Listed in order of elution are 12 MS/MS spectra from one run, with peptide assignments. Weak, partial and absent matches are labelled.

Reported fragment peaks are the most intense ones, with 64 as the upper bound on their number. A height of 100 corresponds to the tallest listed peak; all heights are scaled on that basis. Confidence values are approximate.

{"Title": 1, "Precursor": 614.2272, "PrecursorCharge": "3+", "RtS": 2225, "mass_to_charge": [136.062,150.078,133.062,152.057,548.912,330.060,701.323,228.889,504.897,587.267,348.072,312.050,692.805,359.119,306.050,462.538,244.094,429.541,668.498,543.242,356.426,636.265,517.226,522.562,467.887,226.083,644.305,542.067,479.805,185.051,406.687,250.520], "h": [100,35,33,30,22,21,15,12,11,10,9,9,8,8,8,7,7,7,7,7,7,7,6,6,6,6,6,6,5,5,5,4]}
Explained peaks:
226.083	b2-H2O
244.094	b2
359.119	b3
517.226	y8-H3PO4++
543.242	b5
692.805	y11-H3PO4++
ID: DQDLAS(+79.97)C(+57.02)DRDRS(+79.97)SR
Estimated confidence: tentative
Alternative assignments: DQDLAS(+79.97)C(+57.02)DRDRSS(+79.97)R, doubtful; DQDLASC(+57.02)DRDRS(+79.97)S(+79.97)R, doubtful

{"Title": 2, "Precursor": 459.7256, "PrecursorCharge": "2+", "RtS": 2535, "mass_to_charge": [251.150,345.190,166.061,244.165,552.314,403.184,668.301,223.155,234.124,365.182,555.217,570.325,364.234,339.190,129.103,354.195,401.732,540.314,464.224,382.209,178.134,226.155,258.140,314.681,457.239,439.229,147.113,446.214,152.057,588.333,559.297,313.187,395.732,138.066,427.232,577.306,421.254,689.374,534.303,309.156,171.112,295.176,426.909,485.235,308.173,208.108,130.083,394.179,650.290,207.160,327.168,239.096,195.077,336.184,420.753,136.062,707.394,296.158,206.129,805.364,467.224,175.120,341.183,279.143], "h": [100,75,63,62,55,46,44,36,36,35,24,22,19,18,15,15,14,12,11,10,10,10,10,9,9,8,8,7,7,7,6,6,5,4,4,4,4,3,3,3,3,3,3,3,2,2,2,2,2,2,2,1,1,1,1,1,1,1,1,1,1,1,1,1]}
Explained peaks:
129.103	y1-H2O
147.113	y1
171.112	internal LG
223.155	a2
226.155	y2-H2O
244.165	y2
251.150	b2
308.173	internal HLG
313.187	y3-H3PO4
354.195	y7-H3PO4++
364.234	b3
394.179	y7-H2O++
403.184	y7++
421.254	b4
457.239	y5-H3PO4
555.217	y5
570.325	y6-H3PO4
577.306	b6-H3PO4
650.290	y6-H2O
668.301	y6
805.364	y7
ID: IHLGSS(+79.97)PK
Estimated confidence: fairly confident
Alternative assignments: IHLGS(+79.97)SPK, doubtful
Calculated mass: 917.4372 Da
Precursor mass error: -0.6 ppm

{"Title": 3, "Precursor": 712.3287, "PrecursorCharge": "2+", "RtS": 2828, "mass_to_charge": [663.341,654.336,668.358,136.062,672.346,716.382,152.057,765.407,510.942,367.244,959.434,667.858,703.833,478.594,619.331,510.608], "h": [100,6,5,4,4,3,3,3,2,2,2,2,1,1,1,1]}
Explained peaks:
367.244	b3
663.341	precursor-H3PO4++
959.434	y9-H3PO4
ID: IPRPS(+79.97)VSQGC(+57.02)SR
Estimated confidence: doubtful
Alternative assignments: IPRPSVS(+79.97)QGC(+57.02)SR, doubtful; IPRPSVSQGC(+57.02)S(+79.97)R, doubtful

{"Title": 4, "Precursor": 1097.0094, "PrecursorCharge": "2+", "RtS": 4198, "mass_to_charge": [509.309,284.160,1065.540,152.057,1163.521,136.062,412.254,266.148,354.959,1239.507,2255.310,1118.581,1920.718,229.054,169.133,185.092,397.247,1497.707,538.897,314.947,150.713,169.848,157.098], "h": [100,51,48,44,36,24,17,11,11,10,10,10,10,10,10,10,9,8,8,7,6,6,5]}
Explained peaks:
157.098	a2
185.092	b2
266.148	b3-H2O
284.160	b3
397.247	b4
412.254	y4
509.309	y5
1065.540	y11-H3PO4
1163.521	y11
1497.707	y15-H3PO4
ID: SPVLSNTTTEPASTMS(+79.97)PPPAK
Estimated confidence: leaning
Alternative assignments: SPVLSNTTTEPAST(+79.97)MSPPPAK, doubtful; SPVLSNTTTEPAS(+79.97)TMSPPPAK, doubtful

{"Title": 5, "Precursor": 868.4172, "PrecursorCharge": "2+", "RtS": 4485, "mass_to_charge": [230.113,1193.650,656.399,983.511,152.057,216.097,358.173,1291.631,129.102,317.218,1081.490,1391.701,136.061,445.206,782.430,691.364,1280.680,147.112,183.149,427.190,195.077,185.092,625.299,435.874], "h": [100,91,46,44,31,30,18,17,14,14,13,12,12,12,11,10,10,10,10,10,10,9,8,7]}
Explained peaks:
129.102	y1-H2O
147.112	y1
185.092	internal SP
216.097	internal QS
230.113	b2
317.218	y3
358.173	b3
427.190	b4-H2O
445.206	b4
656.399	y6
782.430	y8-H3PO4
983.511	y10-H3PO4
1081.490	y10
1193.650	y12-H3PO4
1280.680	y13-H3PO4
1291.631	y12
ID: TQQSPISNGS(+79.97)PELGIK
Estimated confidence: fairly confident
Calculated mass: 1734.8189 Da
Precursor mass error: +0.5 ppm

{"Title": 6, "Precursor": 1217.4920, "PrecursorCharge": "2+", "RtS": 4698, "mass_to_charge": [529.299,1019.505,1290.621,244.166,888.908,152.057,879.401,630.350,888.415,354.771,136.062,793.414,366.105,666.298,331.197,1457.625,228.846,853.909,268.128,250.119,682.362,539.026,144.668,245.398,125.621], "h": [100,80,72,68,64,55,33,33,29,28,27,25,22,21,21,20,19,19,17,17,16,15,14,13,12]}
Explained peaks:
244.166	y2
331.197	y3
366.105	internal PTS(+79.97)
529.299	y5
630.350	y6
793.414	y7
853.909	y16-H3PO4++
879.401	b8-H3PO4
1019.505	y9
1290.621	y12
1457.625	y13
ID: YTPTS(+79.97)PSYS(+79.97)PSSPEYTPTSPK
Estimated confidence: tentative
Alternative assignments: YT(+79.97)PTSPSYS(+79.97)PSSPEYTPTSPK, doubtful; YTPT(+79.97)SPSYS(+79.97)PSSPEYTPTSPK, doubtful

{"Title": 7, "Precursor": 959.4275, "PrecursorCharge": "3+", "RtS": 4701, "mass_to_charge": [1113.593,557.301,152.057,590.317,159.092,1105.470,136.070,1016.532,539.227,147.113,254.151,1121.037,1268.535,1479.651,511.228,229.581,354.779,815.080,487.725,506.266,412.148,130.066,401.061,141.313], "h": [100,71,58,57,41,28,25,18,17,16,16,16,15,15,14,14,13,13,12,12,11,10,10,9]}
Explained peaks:
147.113	y1
159.092	y3-H2O++
511.228	a5
539.227	b5
557.301	y12++
590.317	y6
1016.532	y11
1105.470	b10
1113.593	y12
1268.535	b11
ID: DASQHPDPAWYQT(+79.97)WPGPGSKPSASTK
Estimated confidence: fairly confident
Alternative assignments: DASQHPDPAWY(+79.97)QTWPGPGSKPSASTK, doubtful
Calculated mass: 2875.2603 Da
Precursor mass error: +0.1 ppm

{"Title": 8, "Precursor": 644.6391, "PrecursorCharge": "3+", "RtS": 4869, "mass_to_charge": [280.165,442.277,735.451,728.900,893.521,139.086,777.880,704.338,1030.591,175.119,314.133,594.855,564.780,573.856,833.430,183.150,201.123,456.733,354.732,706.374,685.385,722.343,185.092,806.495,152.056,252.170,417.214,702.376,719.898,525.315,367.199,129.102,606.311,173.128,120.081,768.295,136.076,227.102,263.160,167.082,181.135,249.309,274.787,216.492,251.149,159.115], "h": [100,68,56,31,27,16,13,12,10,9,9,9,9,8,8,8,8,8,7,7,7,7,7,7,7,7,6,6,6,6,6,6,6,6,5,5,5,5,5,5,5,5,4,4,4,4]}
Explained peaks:
167.082	b2-H3PO4
173.128	internal IS-CO
175.119	y1
185.092	internal SP
201.123	internal IS
227.102	internal PE
251.149	internal LH
263.160	y5-H3PO4++
280.165	b3-H3PO4
314.133	internal SPE
367.199	b4-H3PO4
417.214	y7++
442.277	y4
525.315	y5-H3PO4
564.780	y10++
685.385	y13-H3PO4++
706.374	b7-H3PO4
728.900	y14-H3PO4++
735.451	y7-H3PO4
777.880	y14++
806.495	y8-H3PO4
833.430	y7
893.521	y9-H3PO4
1030.591	y10-H3PO4
ID: S(+79.97)PISPELHSAPLT(+79.97)PVAR
Estimated confidence: confident
Calculated mass: 1930.8955 Da
Precursor mass error: -0.0 ppm

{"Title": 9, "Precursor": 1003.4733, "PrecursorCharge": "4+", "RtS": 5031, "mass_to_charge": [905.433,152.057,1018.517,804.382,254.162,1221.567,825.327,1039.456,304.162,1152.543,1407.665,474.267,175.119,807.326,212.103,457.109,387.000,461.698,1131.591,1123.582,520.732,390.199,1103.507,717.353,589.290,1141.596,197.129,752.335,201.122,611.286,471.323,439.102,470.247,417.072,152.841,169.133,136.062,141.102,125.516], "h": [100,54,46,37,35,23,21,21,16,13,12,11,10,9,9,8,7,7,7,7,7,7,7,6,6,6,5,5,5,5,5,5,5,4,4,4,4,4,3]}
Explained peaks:
169.133	internal PV-CO
175.119	y1
197.129	internal PV
201.122	internal IS
212.103	internal PN
254.162	b2
304.162	y2
461.698	b8-H2O++
470.247	b4-H3PO4
474.267	y4
589.290	y5
611.286	b11-H2O++
717.353	y6
804.382	y7
825.327	b7-H2O
905.433	y8
1018.517	y9
1039.456	b9
1131.591	y10
1141.596	b11-H3PO4
1152.543	b10
1221.567	b11-H2O
1407.665	b13
ID: RPS(+79.97)FSSTPVISPAPNSTPANSNTNSNSSLITSQDAVER
Estimated confidence: doubtful
Alternative assignments: RPSFSST(+79.97)PVISPAPNSTPANSNTNSNSSLITSQDAVER, doubtful; RPSFS(+79.97)STPVISPAPNSTPANSNTNSNSSLITSQDAVER, doubtful; RPSFSS(+79.97)TPVISPAPNSTPANSNTNSNSSLITSQDAVER, doubtful

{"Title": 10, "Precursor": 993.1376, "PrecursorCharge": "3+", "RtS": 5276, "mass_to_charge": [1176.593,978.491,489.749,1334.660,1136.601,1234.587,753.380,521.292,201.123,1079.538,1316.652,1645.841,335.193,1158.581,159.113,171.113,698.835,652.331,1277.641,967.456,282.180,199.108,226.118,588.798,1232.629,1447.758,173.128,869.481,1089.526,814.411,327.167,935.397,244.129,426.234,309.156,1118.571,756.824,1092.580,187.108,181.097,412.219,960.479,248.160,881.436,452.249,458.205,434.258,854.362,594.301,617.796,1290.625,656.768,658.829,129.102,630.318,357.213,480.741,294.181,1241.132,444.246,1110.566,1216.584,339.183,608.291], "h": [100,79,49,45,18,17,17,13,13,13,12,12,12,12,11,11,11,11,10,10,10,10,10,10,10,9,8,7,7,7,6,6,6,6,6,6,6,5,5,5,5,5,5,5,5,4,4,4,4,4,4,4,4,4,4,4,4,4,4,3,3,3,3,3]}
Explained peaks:
129.102	y1-H2O
159.113	internal SV-CO
171.113	internal LG
173.128	a2
181.097	internal PT-H2O
187.108	internal SV
199.108	internal PT
201.123	b2
226.118	internal PQ
244.129	internal SVG
248.160	y2
282.180	b3-H2O
309.156	internal TPQ-H2O
327.167	internal TPQ
335.193	y3
357.213	b4
426.234	b5-H2O
434.258	y4
444.246	b5
458.205	internal PQTM
480.741	y9-H2O++
489.749	y9++
521.292	y5
588.798	y11++
617.796	b12-H3PO4++
630.318	y12-H2O++
652.331	y6
658.829	y13-H2O++
753.380	y7
756.824	b14-H2O++
869.481	b9-H3PO4
881.436	y8
960.479	precursor-H3PO4+++
967.456	b9
978.491	y9
1079.538	y10
1158.581	y11-H2O
1176.593	y11
1234.587	b12-H3PO4
1277.641	y12
1290.625	y25-H3PO4++
1316.652	y13-H2O
1334.660	y13
1447.758	y14
1645.841	y16
ID: LSVGSVTS(+79.97)RPST(+79.97)PTLGTPTPQTMSVSTK
Estimated confidence: doubtful
Alternative assignments: LSVGSVTS(+79.97)RPS(+79.97)TPTLGTPTPQTMSVSTK, doubtful; LSVGSVT(+79.97)SRPST(+79.97)PTLGTPTPQTMSVSTK, doubtful; LSVGSVT(+79.97)SRPS(+79.97)TPTLGTPTPQTMSVSTK, doubtful

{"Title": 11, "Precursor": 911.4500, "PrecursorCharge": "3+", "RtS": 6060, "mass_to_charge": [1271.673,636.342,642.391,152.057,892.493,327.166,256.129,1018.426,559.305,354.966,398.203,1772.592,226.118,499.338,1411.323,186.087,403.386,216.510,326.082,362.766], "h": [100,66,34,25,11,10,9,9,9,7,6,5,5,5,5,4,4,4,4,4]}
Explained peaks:
186.087	b2
226.118	internal PQ
559.305	y10++
636.342	y12++
642.391	y6
892.493	y8
1018.426	b10
1271.673	y12
ID: ANLAS(+79.97)PTPADIGSSVPGPQSYPIVTGR
Estimated confidence: tentative
Alternative assignments: ANLASPT(+79.97)PADIGSSVPGPQSYPIVTGR, doubtful

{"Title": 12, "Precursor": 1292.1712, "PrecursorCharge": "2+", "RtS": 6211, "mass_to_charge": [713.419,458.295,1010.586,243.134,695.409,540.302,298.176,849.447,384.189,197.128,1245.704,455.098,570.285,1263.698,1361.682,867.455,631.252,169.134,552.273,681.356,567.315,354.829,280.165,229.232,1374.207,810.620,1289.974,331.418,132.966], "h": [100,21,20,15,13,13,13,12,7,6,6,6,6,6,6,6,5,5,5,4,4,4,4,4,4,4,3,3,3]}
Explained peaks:
169.134	internal PV-CO
197.128	internal PV
243.134	b2
280.165	internal PVT-H2O
298.176	internal PVT
384.189	internal PTGQ
458.295	y4
567.315	internal PGTPTL
570.285	internal PTGQSV
695.409	y7-H2O
713.419	y7
1010.586	y10
1263.698	y13-H3PO4
1361.682	y13
ID: IEIPVTPTGQSVPSS(+79.97)PSIPGTPTLK
Estimated confidence: tentative
Alternative assignments: IEIPVTPTGQSVPS(+79.97)SPSIPGTPTLK, doubtful

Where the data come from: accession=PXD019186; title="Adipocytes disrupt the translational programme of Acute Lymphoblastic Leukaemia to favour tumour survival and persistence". The sample analysed here came from Homo sapiens. The sample: strain: Nalm-6; material: leukaemia cells isolated from co-culture; health: acute lymphoblastic leukaemia; medium: RPMI 1640 with 10% FBS; extract: phosphopeptides (TiO2 enrichment). Proteolysis: trypsin. The mass spectrometer was Q Exactive.